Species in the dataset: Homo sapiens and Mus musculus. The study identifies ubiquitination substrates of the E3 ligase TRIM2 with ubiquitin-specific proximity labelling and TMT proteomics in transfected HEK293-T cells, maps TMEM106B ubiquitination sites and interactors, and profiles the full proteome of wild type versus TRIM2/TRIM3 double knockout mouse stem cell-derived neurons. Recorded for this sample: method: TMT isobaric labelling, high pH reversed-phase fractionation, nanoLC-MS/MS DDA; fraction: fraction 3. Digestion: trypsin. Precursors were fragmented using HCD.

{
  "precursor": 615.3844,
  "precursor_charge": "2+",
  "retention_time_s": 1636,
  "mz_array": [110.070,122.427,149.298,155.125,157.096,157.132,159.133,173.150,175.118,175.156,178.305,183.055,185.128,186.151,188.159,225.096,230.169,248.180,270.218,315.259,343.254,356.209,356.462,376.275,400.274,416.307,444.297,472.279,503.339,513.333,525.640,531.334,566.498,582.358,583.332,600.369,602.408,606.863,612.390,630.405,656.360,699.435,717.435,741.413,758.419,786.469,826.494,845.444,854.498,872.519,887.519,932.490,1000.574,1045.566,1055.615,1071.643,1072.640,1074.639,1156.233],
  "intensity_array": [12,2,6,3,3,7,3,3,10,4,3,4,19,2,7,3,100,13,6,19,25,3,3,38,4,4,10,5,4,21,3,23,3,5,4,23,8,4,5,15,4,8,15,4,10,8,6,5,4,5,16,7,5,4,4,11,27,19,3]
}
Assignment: [TMT6plex]-LTSVSHK[TMT6plex]
Confidence: 0.99
Also possible: none in contention
Modifications: a TMT 6/10/11-plex tag on the N-terminus and a TMT 6/10/11-plex tag on K7
Formula: C49[13C]8H98N12[15N]2O15
Precursor mass error: -0.2 ppm
Matched intensity: 63%
Bond coverage: 6 of 6
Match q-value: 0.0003
Source protein: Presequence protease, mitochondrial (Pitrm1, Q8K411)
Protein positions: 1000-1006
Precursor neutral mass: 1228.754 Da
Fragment assignments:
- 376.275: y(1)
- 513.333: y(2)
- 600.369: y(3)
- 699.435: y(4)
- 786.469: y(5)
- 887.519: y(6)
- 343.254: b(1)
- 444.297: b(2)
- 531.334: b(3)
- 630.405: b(4)
- 717.435: b(5)
- 854.498: b(6)
- 582.358: y(3)-H2O
- 583.332: y(3)-NH3
- 612.390: b(4)-H2O
- 315.259: a(1)
- 416.307: a(2)
- 503.339: a(3)
- 602.408: a(4)
- 826.494: a(6)
- 606.863: prec-NH3²⁺
- 225.096: internal-SH
- 110.070: immonium H
- 230.169: cleaved tag